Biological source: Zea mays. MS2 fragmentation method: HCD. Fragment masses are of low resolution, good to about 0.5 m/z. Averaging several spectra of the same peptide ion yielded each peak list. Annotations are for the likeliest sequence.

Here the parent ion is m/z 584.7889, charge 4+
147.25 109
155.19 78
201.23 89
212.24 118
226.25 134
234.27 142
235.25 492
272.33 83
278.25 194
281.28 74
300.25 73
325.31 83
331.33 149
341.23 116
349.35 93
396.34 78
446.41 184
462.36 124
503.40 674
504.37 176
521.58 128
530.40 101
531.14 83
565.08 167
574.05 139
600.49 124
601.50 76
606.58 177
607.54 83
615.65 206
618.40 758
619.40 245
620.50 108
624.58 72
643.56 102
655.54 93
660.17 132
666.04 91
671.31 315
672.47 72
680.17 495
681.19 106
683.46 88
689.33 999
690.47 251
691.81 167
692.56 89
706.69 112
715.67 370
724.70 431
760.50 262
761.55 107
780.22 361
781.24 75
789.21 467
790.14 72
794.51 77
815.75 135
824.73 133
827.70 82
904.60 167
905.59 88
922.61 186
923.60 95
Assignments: 147.25 -> y1 +K, 278.25 -> y2 +M, 446.41 -> y4 +PA, 503.40 -> y5 +G, 618.40 -> y6 +D, 760.50 -> y8 +AA, 235.25 -> b2 +HP, 462.36 -> b4 +NI, 922.61 -> b8, 530.40 -> b9^2 +H, 624.58 -> b11^2 +ST, 724.70 -> b13^2 +EA, 789.21 -> b14^2 +E, 824.73 -> b15^2 +A, 904.60 -> b8-H2O, 680.17 -> b12-H2O^2, 715.67 -> b13-H2O^2, 780.22 -> b14-H2O^2, 331.33 -> y3-H2O or b3-H2O, 349.35 -> y3 or b3, 574.05 -> b10^2 or b16^3, 689.33 -> y7 or b12^2, 504.37 -> y5 13C, 619.40 -> y6 13C, 761.55 -> y8 13C, 923.60 -> b8 13C
Best candidate: HPNILSFLHSTEAEAADGPAMK 99%
Explained intensity: 63%
Bonds covered: 13 of 21
Stretches of unproven order: H1-P2, N3-I4, L5-L8, S10-T11, E12-A13, P19-A20